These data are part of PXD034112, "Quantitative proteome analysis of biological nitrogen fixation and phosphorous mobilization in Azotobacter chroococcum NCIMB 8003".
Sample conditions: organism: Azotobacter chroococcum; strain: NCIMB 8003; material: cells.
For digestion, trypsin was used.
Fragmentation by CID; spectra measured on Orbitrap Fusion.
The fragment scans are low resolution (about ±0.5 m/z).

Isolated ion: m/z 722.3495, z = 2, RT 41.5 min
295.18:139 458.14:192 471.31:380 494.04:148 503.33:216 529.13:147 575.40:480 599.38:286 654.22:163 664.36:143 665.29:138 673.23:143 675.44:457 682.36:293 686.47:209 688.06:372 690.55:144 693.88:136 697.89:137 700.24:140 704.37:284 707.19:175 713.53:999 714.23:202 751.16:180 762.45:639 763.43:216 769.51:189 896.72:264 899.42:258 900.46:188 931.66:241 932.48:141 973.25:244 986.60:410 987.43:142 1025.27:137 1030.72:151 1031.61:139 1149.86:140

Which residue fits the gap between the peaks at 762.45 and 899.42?
The peaks are 136.97 apart, matching histidine (H) with residue mass 137.06.

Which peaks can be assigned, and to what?
ion	m/z
y5	471.31
y7 +GF	675.44
y8 +S	762.45
y9 +H	899.42
y10 +S	986.60
y10 2+	494.04
y11 2+ +Y	575.40
b2 +MY	295.18
b3 +Y	458.14
b5 +SH	682.36
b6 +S	769.51
b8 +GF	973.25
b5-H2O	664.36
a5	654.22
precursor-H2O 2+	713.53
y8 isotope	763.43
y9 isotope	900.46
y10 isotope	987.43

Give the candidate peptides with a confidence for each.
MYYSHSGFPGGIK, probability 0.99

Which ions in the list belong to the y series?
y5, y7, y8, y9, y10 and y11.